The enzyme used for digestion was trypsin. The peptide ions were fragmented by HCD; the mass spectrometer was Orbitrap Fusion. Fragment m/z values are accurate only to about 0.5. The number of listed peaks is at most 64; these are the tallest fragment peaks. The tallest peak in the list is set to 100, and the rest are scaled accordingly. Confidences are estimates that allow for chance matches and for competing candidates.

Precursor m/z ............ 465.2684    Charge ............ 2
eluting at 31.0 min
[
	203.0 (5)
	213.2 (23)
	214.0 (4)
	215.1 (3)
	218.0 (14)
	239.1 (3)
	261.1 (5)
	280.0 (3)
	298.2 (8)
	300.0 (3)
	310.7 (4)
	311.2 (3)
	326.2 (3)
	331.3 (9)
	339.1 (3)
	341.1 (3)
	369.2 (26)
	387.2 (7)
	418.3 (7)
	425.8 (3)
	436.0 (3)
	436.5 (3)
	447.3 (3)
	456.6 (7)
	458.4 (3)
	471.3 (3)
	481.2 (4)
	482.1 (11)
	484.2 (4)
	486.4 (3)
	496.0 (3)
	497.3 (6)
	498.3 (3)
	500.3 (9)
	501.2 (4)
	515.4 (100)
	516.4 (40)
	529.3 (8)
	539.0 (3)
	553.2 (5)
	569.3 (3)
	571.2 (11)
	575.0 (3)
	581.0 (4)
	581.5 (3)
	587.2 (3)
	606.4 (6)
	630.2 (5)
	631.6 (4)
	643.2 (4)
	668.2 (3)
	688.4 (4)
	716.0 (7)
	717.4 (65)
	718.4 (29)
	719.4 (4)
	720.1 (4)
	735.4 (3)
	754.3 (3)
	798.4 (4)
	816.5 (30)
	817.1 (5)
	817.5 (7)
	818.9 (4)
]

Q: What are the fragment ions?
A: b2 213.2, y2 218.0, y3 331.3, y4 418.3, y5 515.4, y5 13C 516.4, y7 717.4, y7 13C 718.4, y8-H2O 798.4, y8 816.5

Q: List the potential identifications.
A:
1) IVSDPSIAK	99%